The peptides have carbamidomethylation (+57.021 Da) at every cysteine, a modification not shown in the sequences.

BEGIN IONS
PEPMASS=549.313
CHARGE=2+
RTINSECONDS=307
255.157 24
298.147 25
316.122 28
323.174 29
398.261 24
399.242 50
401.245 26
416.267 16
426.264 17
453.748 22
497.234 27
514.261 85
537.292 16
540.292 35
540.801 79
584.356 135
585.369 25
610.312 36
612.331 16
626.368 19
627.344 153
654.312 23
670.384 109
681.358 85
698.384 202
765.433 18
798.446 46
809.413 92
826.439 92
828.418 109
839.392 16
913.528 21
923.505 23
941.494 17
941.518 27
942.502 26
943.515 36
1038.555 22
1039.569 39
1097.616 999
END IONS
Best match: RIEDLAQPR, probability 99%
Modifications: none
Monoisotopic mass: 1096.5989 Da
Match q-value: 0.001
Source protein: Sperm microtubule associated protein 2-like (Spmap2l, Q9DA15)
Position in protein: 221-229
Precursor neutral mass: 1096.611 Da
Stretches of unproven order: E3-D4
Peak assignments: {"b6": 698.384, "b5": 627.344, "y5": 584.356, "y7": 828.418, "a6": 670.384, "b7-NH3": 809.413, "b7": 826.439, "b6-NH3": 681.358, "b4": 514.261, "parent-NH3²⁺": 540.801, "a7": 798.446, "b5-NH3": 610.312, "parent-H2O²⁺": 540.292, "b4-NH3": 497.234, "b8": 923.505, "y8": 941.494}

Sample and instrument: The material is from Mus musculus. Sample conditions: method: nanoLC-MS/MS, timsTOF Pro. The digestion used trypsin.